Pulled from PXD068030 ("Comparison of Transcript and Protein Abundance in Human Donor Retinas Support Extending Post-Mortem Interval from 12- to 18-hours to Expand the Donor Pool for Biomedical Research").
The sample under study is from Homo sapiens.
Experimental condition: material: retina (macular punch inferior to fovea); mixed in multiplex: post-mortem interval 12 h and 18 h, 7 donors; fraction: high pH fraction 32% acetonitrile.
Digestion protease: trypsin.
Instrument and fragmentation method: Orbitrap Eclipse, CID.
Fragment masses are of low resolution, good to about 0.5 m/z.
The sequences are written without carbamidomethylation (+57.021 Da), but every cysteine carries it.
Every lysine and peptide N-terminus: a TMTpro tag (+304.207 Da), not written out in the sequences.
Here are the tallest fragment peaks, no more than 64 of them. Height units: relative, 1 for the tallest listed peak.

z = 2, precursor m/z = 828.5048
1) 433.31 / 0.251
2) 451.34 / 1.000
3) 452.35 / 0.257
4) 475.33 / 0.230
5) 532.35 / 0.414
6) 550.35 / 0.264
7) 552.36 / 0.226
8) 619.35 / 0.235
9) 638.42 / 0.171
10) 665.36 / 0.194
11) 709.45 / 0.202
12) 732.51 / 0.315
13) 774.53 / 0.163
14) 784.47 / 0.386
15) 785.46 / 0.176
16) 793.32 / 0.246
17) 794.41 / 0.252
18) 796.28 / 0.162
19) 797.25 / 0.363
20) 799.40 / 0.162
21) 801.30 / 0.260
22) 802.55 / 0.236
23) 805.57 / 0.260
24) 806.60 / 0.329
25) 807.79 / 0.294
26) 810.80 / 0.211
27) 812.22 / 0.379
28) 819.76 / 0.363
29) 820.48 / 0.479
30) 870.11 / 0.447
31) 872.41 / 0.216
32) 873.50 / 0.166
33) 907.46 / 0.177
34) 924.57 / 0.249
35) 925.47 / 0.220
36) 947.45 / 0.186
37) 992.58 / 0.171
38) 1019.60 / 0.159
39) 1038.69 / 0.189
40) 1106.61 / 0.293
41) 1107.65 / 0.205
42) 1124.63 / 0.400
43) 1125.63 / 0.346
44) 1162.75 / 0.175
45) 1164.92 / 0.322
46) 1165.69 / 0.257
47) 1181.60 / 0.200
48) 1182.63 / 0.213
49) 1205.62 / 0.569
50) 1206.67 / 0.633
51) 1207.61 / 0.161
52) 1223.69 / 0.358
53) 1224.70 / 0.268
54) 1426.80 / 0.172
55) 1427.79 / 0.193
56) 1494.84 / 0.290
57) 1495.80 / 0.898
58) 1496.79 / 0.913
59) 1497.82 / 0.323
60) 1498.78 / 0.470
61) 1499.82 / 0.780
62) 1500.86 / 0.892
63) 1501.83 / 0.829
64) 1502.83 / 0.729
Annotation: y1 (451.34), y2 (550.35), y5 (924.57), y7 (1124.63), y8 (1223.69), b1 (433.31), b2 (532.35), b3 (619.35), b4 (732.51), b7 (1106.61), b8 (1205.62), y6-H2O (1019.60), p-H2O 2+ (819.76), p-NH3 2+ (820.48), y1 iso1 (452.35), y7 iso1 (1125.63), y8 iso1 (1224.70)
Possible sequences:
  QVSLTCLVK | 99%
PTMs: only the fixed ones; Share of listed intensity explained: 29%; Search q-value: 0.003; Measured neutral mass: 1654.995 Da